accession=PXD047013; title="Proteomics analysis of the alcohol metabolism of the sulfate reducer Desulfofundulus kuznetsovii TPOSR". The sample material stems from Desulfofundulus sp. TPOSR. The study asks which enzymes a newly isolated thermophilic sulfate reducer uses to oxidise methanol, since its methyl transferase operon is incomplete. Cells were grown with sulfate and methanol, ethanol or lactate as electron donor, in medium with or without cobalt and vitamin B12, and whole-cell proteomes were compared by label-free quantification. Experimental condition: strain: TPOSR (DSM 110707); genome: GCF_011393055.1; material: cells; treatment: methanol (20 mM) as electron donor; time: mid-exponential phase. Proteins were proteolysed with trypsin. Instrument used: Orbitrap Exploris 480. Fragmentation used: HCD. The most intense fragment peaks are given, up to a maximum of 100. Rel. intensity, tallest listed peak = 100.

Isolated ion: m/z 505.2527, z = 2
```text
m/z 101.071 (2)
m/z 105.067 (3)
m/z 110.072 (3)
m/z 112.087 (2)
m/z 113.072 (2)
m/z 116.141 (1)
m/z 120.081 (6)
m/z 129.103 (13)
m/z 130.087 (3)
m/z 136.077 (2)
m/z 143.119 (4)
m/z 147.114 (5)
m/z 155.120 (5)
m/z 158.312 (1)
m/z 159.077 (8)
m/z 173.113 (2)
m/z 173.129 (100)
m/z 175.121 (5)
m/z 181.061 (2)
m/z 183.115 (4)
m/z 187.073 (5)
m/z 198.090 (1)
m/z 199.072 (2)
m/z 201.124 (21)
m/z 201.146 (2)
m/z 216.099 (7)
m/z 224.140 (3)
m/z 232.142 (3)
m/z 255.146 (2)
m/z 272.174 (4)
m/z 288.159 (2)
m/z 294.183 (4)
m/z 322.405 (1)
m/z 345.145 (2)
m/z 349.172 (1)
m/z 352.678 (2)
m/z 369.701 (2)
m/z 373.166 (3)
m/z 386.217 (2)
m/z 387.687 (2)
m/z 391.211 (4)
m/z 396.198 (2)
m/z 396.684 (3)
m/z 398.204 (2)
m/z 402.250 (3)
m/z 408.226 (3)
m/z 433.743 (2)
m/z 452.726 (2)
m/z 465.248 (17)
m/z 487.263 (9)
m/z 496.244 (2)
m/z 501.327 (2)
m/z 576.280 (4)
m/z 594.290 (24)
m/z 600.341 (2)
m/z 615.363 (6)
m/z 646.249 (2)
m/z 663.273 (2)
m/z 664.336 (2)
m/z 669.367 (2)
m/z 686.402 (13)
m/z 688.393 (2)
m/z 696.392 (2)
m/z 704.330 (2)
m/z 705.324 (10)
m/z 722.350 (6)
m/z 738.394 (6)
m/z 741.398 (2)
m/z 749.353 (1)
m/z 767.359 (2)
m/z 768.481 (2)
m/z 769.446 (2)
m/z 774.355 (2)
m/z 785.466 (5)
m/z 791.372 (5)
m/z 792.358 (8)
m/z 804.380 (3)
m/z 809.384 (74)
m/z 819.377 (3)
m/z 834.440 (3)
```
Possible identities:
  SLSQEGNFK [0.99]
Modifications: none | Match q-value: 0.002 | Termini: one end was not made by the enzyme | Order not fixed by the main ion series: S1-L2
Annotation:
173.129 → a2
809.384 → y7
594.290 → y5
201.124 → b2
465.248 → y4
129.103 → y1-H2O
705.324 → y6-NH3
159.077 → internal EG-CO
792.358 → y7-NH3
216.099 → internal SQ
120.081 → imm F
722.350 → y6
147.114 → y1
791.372 → y7-H2O
187.073 → internal EG
183.115 → b2-H2O
576.280 → y5-H2O
294.183 → y2
408.226 → y3
396.684 → y7-NH3 2+
130.087 → y1-NH3
101.071 → imm Q
345.145 → internal SQE
288.159 → b3
496.244 → precursor-H2O 2+
398.204 → b4-H2O
198.090 → internal SQ-H2O